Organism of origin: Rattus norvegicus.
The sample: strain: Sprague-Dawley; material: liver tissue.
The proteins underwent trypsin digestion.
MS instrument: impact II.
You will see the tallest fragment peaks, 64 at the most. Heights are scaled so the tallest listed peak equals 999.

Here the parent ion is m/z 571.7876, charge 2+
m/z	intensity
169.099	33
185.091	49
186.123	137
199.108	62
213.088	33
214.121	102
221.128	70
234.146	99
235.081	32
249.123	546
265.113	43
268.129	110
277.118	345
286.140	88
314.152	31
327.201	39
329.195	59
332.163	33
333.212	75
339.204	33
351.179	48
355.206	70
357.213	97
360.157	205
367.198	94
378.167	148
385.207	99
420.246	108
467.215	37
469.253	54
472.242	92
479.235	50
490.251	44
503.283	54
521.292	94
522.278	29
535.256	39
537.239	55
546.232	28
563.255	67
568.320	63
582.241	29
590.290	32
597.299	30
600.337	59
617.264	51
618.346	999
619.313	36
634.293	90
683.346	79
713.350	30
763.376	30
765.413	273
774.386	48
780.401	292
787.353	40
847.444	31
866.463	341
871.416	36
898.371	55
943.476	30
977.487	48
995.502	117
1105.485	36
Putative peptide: FETFPTSVSK
Estimated probability: 0.99
Precursor mass error: -4.3 ppm | Order taken from the database: S9-K10
Peak annotations:
234.15 → y2
333.21 → y3
420.25 → y4
521.29 → y5
618.35 → y6
765.41 → y7
866.46 → y8
995.50 → y9
277.12 → b2
378.17 → b3
503.28 → y5-H2O
600.34 → y6-H2O
977.49 → y9-H2O
360.16 → b3-H2O
249.12 → a2
199.11 → internal PT
268.13 → internal PTS-H2O
286.14 → internal PTS
385.21 → internal PTSV
472.24 → internal PTSVS